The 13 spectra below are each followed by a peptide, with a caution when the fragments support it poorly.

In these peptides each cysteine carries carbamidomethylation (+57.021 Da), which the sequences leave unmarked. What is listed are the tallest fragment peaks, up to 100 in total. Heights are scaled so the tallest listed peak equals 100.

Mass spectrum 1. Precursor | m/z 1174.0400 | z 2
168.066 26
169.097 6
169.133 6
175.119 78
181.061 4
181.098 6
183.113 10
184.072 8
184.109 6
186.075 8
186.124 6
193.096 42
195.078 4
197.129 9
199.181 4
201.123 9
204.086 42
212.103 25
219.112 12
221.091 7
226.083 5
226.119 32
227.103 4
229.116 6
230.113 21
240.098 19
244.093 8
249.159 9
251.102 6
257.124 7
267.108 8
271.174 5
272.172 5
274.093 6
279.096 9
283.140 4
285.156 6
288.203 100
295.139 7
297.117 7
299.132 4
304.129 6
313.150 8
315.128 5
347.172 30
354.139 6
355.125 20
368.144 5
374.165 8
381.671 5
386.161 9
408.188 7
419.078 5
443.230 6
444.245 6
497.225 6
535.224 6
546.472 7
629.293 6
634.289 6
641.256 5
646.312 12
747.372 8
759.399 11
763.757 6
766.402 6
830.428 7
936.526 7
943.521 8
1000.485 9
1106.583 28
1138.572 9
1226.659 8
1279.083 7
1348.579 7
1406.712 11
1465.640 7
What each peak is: y2 = 288.203; y1 = 175.119; a2 = 193.096; y9 = 1106.583; y5 = 646.312; y6 = 759.399; y8 = 943.521; b2 = 221.091; y7 = 830.428; y5-NH3 = 629.293; int QDA = 315.128; y2-NH3 = 271.174
Peptide: GYQQDAYDGKDYIALNEDLR (fairly high, 90%)
Bond coverage: 8 of 19
Order not fixed by the main ion series: G1-Y2, Q3-D11, N16-D18

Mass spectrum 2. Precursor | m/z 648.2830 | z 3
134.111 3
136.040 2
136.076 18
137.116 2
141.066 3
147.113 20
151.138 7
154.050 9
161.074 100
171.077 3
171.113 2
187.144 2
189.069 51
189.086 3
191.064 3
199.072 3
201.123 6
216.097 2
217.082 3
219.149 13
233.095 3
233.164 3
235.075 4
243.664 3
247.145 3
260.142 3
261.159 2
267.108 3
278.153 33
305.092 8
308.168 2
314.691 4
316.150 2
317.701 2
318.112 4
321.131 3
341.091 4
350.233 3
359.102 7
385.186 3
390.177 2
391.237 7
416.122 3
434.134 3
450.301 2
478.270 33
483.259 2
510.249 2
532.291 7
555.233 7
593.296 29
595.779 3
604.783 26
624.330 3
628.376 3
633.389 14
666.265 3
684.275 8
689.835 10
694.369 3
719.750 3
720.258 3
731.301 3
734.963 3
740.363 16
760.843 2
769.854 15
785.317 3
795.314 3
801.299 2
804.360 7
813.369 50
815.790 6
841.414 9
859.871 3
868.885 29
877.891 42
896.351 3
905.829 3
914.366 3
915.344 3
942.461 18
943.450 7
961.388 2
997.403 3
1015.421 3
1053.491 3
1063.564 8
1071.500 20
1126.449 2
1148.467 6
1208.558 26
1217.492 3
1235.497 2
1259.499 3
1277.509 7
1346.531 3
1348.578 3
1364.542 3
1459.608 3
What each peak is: a2 = 161.074; b2 = 189.069; y14^2+ = 813.369; y15^2+ = 877.891; y4 = 478.270; y2 = 278.153; y5 = 593.296; y15-H2O^2+ = 868.885; y10^2+ = 604.783; y10 = 1208.558; y1 = 147.113; y9 = 1071.500; y8 = 942.461; y6 = 740.363; y13^2+ = 769.854; y12^2+ = 689.835; y7 = 841.414; int SCG = 305.092; y3 = 391.237; y14-H2O^2+ = 804.360; int SI = 201.123; b3 = 318.112; int HE = 267.108; y10-H2O^2+ = 595.779; int ES-CO = 189.086; int ES = 217.082; y2-H2O = 260.142; int ESCG = 434.134; y9-H2O = 1053.491; int ES-H2O = 199.072; int GI = 171.113; int N(+0.98)SI = 316.150; y13-H2O^2+ = 760.843
Peptide: GMESCGIHETTFN(+0.98)SIMK (high, 99%)
Bond coverage: 14 of 16
Order not fixed by the main ion series: G1-M2, G6-I7

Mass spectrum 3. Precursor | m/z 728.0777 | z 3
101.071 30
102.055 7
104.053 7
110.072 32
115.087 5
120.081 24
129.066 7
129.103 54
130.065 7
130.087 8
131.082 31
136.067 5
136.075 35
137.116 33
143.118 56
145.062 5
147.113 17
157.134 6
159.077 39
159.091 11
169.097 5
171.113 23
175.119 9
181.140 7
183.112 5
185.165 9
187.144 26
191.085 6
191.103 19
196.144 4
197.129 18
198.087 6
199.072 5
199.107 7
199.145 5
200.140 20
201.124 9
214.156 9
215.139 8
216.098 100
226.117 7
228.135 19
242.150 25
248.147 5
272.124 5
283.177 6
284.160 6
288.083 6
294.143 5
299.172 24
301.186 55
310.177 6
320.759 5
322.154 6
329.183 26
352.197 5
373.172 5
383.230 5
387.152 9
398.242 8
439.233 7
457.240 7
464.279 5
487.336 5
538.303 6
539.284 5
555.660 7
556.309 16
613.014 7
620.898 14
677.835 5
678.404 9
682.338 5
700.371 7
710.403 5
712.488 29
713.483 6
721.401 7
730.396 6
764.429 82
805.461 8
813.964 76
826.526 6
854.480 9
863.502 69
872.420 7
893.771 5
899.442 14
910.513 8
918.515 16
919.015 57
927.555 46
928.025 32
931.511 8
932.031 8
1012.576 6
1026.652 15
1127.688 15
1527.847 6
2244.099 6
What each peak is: b3 = 216.098; y14^2+ = 764.429; y15^2+ = 813.964; y16^2+ = 863.502; y17-NH3^2+ = 919.015; int GI-CO = 143.118; a4 = 301.186; y1-H2O = 129.103; b2 = 159.077; a2 = 131.082; imm(Q) = 101.071; y6 = 712.488; int LT-CO = 187.144; b4 = 329.183; int IQ = 242.150; int GIQ = 299.172; int GI = 171.113; y2-H2O = 200.140; int QV = 228.135; int LT-H2O = 197.129; y1 = 147.113; b6 = 556.309; y17-H2O^2+ = 918.515; y10 = 1127.688; y9 = 1026.652; y12^2+ = 678.404; int VGDD = 387.152; int IQ-CO = 214.156; y2-NH3 = 201.124; int LT = 215.139; y1-NH3 = 130.087; int GIQV = 398.242; b5 = 457.240; b5-H2O = 439.233; int AG = 129.066; y19^2+ = 1012.576; int GDD = 288.083; y14 = 1527.847; y7 = 826.526; b3-H2O = 198.087; b6-H2O = 538.303; int VV = 199.145; y4 = 487.336; int VGD = 272.124; b6-NH3 = 539.284
Peptide: SAGIQVVGDDLTVTNPKRIAK (high, 99%)
Bond coverage: 13 of 20
Order not fixed by the main ion series: S1-A2, G8-D9, D10-L11, V13-T14, P16-K17, R18-A20

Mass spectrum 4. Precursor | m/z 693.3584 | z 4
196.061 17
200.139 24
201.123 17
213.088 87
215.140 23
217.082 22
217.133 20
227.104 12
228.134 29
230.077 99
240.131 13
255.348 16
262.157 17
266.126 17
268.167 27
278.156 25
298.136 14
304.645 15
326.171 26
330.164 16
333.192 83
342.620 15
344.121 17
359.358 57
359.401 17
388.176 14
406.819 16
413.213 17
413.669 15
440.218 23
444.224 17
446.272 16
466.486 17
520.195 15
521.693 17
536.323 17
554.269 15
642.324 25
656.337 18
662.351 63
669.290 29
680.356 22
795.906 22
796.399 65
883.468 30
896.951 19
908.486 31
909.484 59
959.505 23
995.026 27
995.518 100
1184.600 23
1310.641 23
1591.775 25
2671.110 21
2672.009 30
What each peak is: b2 = 213.088; y2 = 333.192; y5 = 662.351; y7 = 908.486; b6 = 669.290; y17^2+ = 995.026; b3 = 326.171; y16^2+ = 959.505; b4 = 440.218; y13^2+ = 795.906; int NDN = 344.121; y3 = 446.272; int SEL = 330.164
Peptide: DPLNDNIATLLHQSSDKFVSELWK (fairly high, 90%)
Bond coverage: 11 of 23
Order not fixed by the main ion series: D1-P2, D5-N6, T9-L11, H12-K17, F18-V19, S20-E21, W23-K24

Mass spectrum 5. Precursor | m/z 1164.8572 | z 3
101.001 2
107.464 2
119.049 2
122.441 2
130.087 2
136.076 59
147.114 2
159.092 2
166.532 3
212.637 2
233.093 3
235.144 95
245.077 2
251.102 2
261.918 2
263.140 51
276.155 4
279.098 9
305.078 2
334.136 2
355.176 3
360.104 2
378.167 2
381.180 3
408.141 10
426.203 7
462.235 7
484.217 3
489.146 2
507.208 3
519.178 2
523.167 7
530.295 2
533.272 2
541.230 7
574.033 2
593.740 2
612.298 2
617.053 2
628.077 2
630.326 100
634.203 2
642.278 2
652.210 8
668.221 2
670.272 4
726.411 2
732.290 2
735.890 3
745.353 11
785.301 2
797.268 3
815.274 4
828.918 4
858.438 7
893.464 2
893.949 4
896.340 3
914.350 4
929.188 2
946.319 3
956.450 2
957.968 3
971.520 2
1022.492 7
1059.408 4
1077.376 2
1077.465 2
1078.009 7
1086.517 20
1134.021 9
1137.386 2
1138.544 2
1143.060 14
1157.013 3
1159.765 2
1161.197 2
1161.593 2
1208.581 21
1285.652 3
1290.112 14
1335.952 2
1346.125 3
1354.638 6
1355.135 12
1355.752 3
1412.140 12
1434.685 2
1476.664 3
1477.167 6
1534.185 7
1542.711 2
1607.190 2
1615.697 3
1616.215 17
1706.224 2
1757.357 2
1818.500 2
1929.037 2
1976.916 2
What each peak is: y5 = 630.326; a2 = 235.144; imm(Y) = 136.076; b2 = 263.140; y19^2+ = 1208.581; y17^2+ = 1086.517; y20^2+ = 1290.112; y18^2+ = 1143.060; y22^2+ = 1412.140; y21^2+ 13C = 1355.135; y6 = 745.353; int YDE = 408.141; int YD = 279.098; y16^2+ = 1022.492; b4 = 541.230; y24^2+ = 1534.185; b3 = 426.203; y7 = 858.438; y17-NH3^2+ = 1078.009; y3 = 462.235; int YDED = 523.167; y21^2+ = 1354.638; y23^2+ 13C = 1477.167; b5 = 670.272; y2 = 276.155; y13^2+ = 828.918; b7 = 914.350; int PAWE = 484.217; int PAW = 355.176; y21-NH3^2+ = 1346.125; int VYDE = 507.208; y15^2+ = 957.968; y12^2+ = 735.890; y23^2+ = 1476.664; b7-H2O = 896.340; int DEDE = 489.146; a5 = 642.278; y8 = 971.520; int DED = 360.104; int VYD = 378.167; int YD-CO = 251.102; b6 = 785.301; y25-NH3^2+ = 1607.190; y1-NH3 = 130.087; y4 = 533.272; int DE = 245.077; y1 = 147.114; imm(W) = 159.092
Peptide: YVYDEDEYMIQEEEWDRDLLLDPAWEK (high, 99%)
Bond coverage: 21 of 26
Order not fixed by the main ion series: Y1-V2, D16-L19

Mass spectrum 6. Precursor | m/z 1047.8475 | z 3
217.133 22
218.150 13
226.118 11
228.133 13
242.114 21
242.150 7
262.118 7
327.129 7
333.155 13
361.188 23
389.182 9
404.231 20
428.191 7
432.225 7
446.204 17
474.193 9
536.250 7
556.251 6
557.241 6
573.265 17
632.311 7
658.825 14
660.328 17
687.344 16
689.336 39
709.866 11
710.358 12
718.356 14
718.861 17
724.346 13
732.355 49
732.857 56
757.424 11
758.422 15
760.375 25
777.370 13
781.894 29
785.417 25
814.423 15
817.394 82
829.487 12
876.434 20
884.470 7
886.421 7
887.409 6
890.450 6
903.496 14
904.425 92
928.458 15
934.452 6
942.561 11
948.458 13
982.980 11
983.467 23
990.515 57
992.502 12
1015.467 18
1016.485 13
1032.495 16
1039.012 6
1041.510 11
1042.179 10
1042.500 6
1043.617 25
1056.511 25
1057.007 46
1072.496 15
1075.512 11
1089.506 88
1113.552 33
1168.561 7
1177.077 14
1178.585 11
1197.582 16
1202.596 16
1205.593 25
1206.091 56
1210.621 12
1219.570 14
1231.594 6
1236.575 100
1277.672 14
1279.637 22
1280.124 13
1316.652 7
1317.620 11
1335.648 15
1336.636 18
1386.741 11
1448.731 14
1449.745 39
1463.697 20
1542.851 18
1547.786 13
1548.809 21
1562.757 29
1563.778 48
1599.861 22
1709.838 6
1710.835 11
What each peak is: y12 = 1236.575; y9 = 904.425; y11 = 1089.506; y8 = 817.394; y22^2+ 13C = 1206.091; y14-H2O^2+ = 732.857; b7 = 732.355; y19^2+ 13C = 1057.007; y6 = 689.336; y19^2+ = 1056.511; y22^2+ = 1205.593; y7 = 760.375; int NFV = 361.188; int SGP = 242.114; y3 = 404.231; y10-NH3 = 1015.467; int PDNFV = 573.265; y10 = 1032.495; y13 = 1335.648; y11-NH3 = 1072.496; y12-NH3 = 1219.570; y21^2+ = 1177.077; y2 = 218.150; int FGQ = 333.155; y13-H2O = 1317.620; y18^2+ = 982.980; precursor-NH3^3+ = 1042.179; int SGPF = 389.182; int PDN = 327.129; y11-H2O^2+ = 536.250; int VFGQ = 432.225; y9-H2O = 886.421; b12-NH3 = 1316.652; y21-NH3^2+ = 1168.561; y5 = 632.311; y9-NH3 = 887.409
Peptide: SVR(+0.98)SGPFGQIFRPDNFVFGQSGAGNNWAK (fairly high, 95%)
Bond coverage: 15 of 28
Order not fixed by the main ion series: S1-F7, Q9-I10, R12-F16, A28-K29

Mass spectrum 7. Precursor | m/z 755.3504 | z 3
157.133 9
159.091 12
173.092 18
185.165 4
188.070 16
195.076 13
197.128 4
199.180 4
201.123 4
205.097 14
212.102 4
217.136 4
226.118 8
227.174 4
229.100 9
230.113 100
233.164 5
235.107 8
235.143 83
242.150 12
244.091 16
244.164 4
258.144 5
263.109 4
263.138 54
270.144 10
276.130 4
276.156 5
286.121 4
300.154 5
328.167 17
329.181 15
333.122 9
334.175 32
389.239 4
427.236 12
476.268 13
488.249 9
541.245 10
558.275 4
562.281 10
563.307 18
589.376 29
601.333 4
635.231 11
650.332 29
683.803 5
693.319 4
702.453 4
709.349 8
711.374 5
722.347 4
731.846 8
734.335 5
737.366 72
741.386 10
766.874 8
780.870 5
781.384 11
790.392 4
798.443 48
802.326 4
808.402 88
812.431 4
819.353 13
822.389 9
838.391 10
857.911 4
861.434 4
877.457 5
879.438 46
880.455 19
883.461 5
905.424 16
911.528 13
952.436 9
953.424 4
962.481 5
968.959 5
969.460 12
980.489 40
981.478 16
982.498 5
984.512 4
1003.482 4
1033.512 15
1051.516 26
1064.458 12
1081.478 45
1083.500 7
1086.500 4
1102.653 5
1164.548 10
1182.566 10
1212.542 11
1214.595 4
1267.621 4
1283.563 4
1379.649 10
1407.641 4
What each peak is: int AAS = 230.113; y8 = 808.402; a2 = 235.143; y7 = 737.366; b2 = 263.138; y9 = 879.438; b9 = 1081.478; y10 = 980.489; b3 = 334.175; y6 = 650.332; y11 = 1051.516; y5 = 563.307; int AT = 173.092; int EN = 244.091; y11-H2O = 1033.512; y4 = 476.268; b9-NH3 = 1064.458; b10 = 1212.542; b5 = 562.281; b7 = 838.391; y12-H2O = 1164.548; y12 = 1182.566; b8 = 952.436; b6 = 709.349; int ALD = 300.154; y2 = 276.156; y2-H2O = 258.144; y10-H2O = 962.481; y9-H2O = 861.434; int SL = 201.123; int AAS-H2O = 212.102; y8-H2O = 790.392; b11 = 1283.563; y3 = 389.239; y14-H2O = 1407.641
Peptide: YVALDFENEMATAASSSSLEK picked at isotope +1 (fairly high, 90%)
Bond coverage: 17 of 20
Order not fixed by the main ion series: Y1-V2, L4-D5, E20-K21

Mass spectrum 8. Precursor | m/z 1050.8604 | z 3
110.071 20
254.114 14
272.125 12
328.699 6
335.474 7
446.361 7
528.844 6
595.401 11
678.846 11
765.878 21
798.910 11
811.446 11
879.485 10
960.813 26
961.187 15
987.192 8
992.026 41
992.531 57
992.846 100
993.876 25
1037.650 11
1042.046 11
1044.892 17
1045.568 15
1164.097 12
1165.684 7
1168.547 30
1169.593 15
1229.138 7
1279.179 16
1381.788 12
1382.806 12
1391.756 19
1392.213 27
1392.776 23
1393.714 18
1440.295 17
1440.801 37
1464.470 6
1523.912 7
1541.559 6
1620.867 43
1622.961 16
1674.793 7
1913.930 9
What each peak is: y31^3+ = 992.846; y21^2+ 13C = 992.531; y18 = 1620.867; y21^2+ = 992.026; b12 = 1168.547; b15^2+ = 765.878; imm(H) = 110.071; b3-H2O = 254.114; b3 = 272.125; y25^2+ = 1164.097; y5 = 595.401; y19^2+ = 879.485; y13 = 1165.684
Peptide: SSPPPKTEAASDPQHPAASEGAAAAAASPPLLR (low, 60%)

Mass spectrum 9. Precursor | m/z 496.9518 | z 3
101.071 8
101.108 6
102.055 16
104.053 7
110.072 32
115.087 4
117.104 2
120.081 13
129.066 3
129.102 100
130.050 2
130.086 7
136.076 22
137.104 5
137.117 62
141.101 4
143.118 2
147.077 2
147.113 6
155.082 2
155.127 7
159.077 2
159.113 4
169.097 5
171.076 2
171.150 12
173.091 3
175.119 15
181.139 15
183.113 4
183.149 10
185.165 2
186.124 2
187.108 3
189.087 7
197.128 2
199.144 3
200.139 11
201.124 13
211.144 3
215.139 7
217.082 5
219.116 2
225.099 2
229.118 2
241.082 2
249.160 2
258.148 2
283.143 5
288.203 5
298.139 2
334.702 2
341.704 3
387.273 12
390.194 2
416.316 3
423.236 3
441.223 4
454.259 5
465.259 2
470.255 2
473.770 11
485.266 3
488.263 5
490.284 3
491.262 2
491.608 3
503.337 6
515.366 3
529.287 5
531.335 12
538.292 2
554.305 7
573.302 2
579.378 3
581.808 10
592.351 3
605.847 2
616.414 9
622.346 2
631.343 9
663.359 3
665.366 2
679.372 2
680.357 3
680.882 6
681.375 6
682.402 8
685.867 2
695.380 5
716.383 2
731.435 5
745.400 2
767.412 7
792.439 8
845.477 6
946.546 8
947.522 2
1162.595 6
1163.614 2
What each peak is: imm(E) = 102.055; y1 = 175.119; y3 = 387.273; y8^2+ = 473.770; y10^2+ = 581.808; y5 = 616.414; y11^2+ = 631.343; y8 = 946.546; y10 = 1162.595; y7 = 845.477; y12^2+ = 680.882; a1 = 101.108; y2 = 288.203; y6 = 731.435; y9-H2O^2+ = 529.287; b2-NH3 = 211.144; y4 = 515.366; y9^2+ = 538.292; y11-H2O^2+ = 622.346; y10-NH3^2+ = 573.302; y8-NH3^2+ = 465.259
Peptide: KVVSETNDTKVLR (high, 99%)
Bond coverage: 12 of 12
Order not fixed by the main ion series: none

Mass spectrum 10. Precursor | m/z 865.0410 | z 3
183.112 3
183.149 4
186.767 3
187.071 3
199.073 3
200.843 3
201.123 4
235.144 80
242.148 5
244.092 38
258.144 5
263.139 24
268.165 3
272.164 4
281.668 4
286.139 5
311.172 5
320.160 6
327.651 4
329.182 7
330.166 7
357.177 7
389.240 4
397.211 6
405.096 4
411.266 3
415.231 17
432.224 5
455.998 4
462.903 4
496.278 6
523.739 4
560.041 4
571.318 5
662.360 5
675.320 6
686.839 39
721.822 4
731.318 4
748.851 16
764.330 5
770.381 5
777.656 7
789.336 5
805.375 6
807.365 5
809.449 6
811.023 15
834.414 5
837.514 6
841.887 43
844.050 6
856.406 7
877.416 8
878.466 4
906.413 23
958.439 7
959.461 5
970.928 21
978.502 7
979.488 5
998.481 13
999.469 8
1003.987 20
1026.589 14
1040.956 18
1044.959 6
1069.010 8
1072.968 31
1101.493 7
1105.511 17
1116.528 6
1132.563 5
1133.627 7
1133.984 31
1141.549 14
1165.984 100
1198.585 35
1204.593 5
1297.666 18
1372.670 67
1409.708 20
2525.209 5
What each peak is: y21^2+ = 1165.984; a2 = 235.144; y15^2+ = 841.887; int GEG = 244.092; y19^2+ = 1072.968; y21-CH4SO^2+ = 1133.984; b2 = 263.139; y8 = 906.413; y17^2+ = 970.928; y19-CH4SO^2+ = 1040.956; y13^2+ = 748.851; y12^2+ = 675.320; b3 = 320.160; y10-NH3 = 1116.528; int VGE = 286.139; y6 = 662.360; y2-H2O = 258.144; y3 = 389.240
Peptide: YVGEGM(+15.99)EEGEFSEAREDMAALEK (fairly high, 90%)
Bond coverage: 10 of 22
Order not fixed by the main ion series: Y1-V2, G5-M6, G9-E10, S12-R15, E16-D17, M18-A20, L21-K23

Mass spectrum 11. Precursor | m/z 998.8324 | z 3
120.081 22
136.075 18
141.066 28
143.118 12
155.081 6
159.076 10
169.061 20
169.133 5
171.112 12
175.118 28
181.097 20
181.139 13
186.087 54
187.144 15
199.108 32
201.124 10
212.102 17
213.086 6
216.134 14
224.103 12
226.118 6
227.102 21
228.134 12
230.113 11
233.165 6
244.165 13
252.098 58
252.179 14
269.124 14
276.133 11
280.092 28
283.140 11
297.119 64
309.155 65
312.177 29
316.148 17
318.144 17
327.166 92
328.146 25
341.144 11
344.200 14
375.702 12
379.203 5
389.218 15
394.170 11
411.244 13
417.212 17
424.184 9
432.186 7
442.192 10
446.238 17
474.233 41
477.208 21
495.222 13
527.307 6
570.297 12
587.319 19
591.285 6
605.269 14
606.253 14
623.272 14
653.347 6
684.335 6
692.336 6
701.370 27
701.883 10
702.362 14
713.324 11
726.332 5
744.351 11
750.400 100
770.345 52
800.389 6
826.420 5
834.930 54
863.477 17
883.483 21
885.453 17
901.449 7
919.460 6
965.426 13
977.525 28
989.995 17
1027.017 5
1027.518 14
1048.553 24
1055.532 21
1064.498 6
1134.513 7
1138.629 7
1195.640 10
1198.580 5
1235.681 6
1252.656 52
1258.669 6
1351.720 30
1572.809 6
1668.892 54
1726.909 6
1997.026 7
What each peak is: y6 = 750.400; int QPT = 327.166; int QPT-H2O = 309.155; y15 = 1668.892; y15^2+ = 834.930; y11 = 1252.656; int PTQF = 474.233; y12 = 1351.720; y2 = 312.177; y1 = 175.118; y8 = 977.525; y9 = 1048.553; imm(F) = 120.081; y19^2+ = 1055.532; int PTQFI = 587.319; imm(Y) = 136.075; int PGYV = 417.212; y7 = 863.477; int FANL = 446.238; y18-NH3^2+ = 989.995; int PGY = 318.144; b7 = 885.453; int QFI = 389.218; y3 = 411.244; y6^2+ = 375.702; int NPE = 341.144; int GFA = 276.133; int NPET = 442.192; y10 = 1195.640; y5 = 653.347; y15-NH3^2+ = 826.420
Peptide: (+42.01)-QQPTQFINPETPGYVGFANLPNQVHR (high, 99%)
Bond coverage: 13 of 25
Order not fixed by the main ion series: Q1-I7, N8-T11, P12-Y14, N22-Q23

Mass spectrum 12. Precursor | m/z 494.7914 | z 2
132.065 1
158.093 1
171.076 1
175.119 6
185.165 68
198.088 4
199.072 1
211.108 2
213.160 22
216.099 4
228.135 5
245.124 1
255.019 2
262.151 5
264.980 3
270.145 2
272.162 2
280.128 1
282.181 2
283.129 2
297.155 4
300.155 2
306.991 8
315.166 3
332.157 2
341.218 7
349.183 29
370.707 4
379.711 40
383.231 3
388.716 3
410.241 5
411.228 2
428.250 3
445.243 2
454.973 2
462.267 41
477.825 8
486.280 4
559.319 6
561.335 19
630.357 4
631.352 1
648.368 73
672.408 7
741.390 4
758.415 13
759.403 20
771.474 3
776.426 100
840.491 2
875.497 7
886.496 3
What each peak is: y7 = 776.426; y6 = 648.368; a2 = 185.165; y4 = 462.267; y7-H2O^2+ = 379.711; y3 = 349.183; b2 = 213.160; y7-NH3 = 759.403; y5 = 561.335; y7-H2O = 758.415; y8 = 875.497; b3 = 341.218; y1 = 175.119; y2 = 262.151; int VQ = 228.135; b4-H2O = 410.241; int VQS-H2O = 297.155; int QS-H2O = 198.088; precursor-NH3^2+ = 486.280; y6-H2O = 630.357; int QS = 216.099; b4 = 428.250; int VQS = 315.166; y7^2+ = 388.716; y3-NH3 = 332.157; y4-NH3 = 445.243; b4-NH3 = 411.228; y1-NH3 = 158.093; y2-NH3 = 245.124
Peptide: LVQSVLSSR (high, 99%)
Bond coverage: 8 of 8
Order not fixed by the main ion series: none

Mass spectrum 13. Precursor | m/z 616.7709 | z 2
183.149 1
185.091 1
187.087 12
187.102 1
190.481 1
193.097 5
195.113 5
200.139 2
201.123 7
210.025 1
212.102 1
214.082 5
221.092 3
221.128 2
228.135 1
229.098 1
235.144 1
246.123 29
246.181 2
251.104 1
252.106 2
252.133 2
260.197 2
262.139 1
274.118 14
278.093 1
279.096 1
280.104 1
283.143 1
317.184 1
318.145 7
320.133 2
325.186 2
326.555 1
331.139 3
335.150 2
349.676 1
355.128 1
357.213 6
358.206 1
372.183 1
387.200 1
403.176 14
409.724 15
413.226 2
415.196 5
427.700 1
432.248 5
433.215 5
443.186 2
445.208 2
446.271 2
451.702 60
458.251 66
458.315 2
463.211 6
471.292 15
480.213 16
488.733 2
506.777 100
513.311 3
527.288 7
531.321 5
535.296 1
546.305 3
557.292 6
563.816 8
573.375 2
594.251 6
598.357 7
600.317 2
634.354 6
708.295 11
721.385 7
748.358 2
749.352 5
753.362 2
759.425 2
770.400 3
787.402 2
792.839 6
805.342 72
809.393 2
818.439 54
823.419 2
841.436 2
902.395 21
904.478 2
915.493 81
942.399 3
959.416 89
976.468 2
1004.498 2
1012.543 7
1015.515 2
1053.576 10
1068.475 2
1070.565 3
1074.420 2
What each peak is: y8 = 959.416; y6 = 805.342; y7^2+ = 451.702; a2 = 246.123; y7 = 902.395; y8^2+ = 480.213; y6^2+ = 403.176; b2 = 274.118; y5 = 708.295; y4 = 594.251; y3 = 463.211; y8-NH3 = 942.399; b3 = 331.139; y2 = 335.150; int GPP = 252.133; y7-NH3^2+ = 443.186
Peptide: SWGPPNMQCR (high, 99%)
Bond coverage: 7 of 9
Order not fixed by the main ion series: S1-W2, C9-R10

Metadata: Sample: Homo sapiens. For these spectra the fragmentation method was HCD.